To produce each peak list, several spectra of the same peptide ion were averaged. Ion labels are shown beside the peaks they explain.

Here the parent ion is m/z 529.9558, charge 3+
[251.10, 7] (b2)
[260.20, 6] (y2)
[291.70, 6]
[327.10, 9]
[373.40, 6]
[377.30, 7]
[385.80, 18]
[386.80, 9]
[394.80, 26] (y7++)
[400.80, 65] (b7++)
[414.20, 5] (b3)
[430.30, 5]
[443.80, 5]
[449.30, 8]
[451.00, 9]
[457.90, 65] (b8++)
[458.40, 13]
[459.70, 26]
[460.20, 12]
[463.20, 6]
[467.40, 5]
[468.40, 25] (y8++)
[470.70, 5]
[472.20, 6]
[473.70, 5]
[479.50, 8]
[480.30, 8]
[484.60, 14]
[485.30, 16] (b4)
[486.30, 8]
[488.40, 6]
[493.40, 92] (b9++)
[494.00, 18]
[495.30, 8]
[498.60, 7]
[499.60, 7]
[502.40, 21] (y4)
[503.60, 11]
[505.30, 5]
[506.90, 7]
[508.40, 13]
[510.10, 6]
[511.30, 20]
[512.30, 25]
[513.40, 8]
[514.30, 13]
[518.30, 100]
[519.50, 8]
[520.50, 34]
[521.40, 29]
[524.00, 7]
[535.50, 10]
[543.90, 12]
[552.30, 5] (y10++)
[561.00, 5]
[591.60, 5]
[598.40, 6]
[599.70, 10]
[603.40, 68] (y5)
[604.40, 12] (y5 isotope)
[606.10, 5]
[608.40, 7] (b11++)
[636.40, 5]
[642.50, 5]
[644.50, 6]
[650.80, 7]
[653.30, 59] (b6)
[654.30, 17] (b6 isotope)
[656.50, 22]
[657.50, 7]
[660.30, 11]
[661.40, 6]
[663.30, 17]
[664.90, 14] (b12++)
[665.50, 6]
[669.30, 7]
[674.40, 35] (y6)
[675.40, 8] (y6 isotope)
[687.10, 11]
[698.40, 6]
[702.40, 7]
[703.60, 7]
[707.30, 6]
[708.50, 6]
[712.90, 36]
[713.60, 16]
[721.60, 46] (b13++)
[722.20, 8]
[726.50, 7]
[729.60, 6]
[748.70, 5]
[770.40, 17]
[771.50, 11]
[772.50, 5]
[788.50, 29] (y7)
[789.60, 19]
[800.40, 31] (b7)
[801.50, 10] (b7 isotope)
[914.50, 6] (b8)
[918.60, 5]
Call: IHYAPAFNATEILK - secure, 99%
Mods: none
Formula: C75H114N18O20
Calculated mass: 1586.8457 Da
Intensity explained: 44%
Source protein: Probable nucleoporin C890.06 (SPAC890.06, Q9URX8)
Protein positions: 659-672
Protein's organism: Schizosaccharomyces pombe
Residues whose order the peaks leave open: I1-H2, P5-A6

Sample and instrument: The sample material stems from Schizosaccharomyces pombe. Method used for fragmentation: CID. Fragment tolerance: 0.5 m/z.